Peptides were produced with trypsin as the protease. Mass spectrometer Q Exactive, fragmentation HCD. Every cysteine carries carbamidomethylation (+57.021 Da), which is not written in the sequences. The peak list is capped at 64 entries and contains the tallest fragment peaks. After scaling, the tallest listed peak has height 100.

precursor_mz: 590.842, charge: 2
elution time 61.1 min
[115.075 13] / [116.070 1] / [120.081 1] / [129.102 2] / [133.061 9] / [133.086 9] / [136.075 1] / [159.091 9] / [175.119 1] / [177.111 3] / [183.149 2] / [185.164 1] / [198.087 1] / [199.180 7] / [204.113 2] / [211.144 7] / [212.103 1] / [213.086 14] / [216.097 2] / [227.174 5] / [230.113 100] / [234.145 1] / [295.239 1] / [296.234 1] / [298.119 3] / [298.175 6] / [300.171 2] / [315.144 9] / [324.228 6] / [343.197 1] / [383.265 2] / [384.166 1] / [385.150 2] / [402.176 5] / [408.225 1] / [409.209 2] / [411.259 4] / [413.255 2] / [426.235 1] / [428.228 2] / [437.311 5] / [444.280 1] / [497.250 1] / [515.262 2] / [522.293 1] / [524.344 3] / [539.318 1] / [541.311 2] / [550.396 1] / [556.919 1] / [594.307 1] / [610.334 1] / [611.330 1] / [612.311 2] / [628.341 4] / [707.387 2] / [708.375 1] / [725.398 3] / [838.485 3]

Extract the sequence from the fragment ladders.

The precursor is at m/z 590.842, its charge is 2+, and its neutral mass is 1179.669 Da.

The y series goes from the C-terminus, and its starting value is water plus a proton (19.018):
y1 133.061: +114.043 = N
y2 230.113: +97.052 = P
y3 343.197: +113.084 = L/I
End of the y ladder to MH+: 837.48 = a gap that this step does not resolve

b series, read from the N-terminus, starting from a proton (1.007):
b2 227.174: +226.167 = tentatively L/I + L/I
b3 413.255: +186.081 = W
b4 541.311: +128.056 = Q
b5 628.341: +87.030 = S
b6 725.398: +97.057 = P
b7 838.485: +113.087 = L/I
Difference between MH+ less water and the last b ion: 324.18 = a gap that this step does not resolve

So far the sequence reads [226.167]WQSPLLPN, with masses in place of the unread parts. Any L could be I.

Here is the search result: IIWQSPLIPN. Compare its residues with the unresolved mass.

II accounts for the 226.167 gap (calc. 226.168).
Whole peptide: calculated 1179.665 Da, measured 1179.669.

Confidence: 99%
Fragment ions:
230.113 → y2
213.086 → y2-NH3
159.091 → Imm-W
315.144 → WQ internal
133.061 → y1
199.180 → a2
211.144 → PL internal
298.175 → SPL internal
324.228 → PLI internal
227.174 → b2
402.176 → WQS internal
411.259 → SPLI internal
628.341 → b5
725.398 → b6
838.485 → b7
300.171 → IW internal
428.228 → IWQ internal
541.311 → b4
707.387 → b6-H2O
183.149 → PL-CO internal
413.255 → b3
515.262 → IWQS internal
216.097 → QS internal
384.166 → WQS-H2O internal
426.235 → QSPL internal
708.375 → b6-NH3
212.103 → y2-H2O
343.197 → y3
610.334 → b5-H2O
198.087 → QS-H2O internal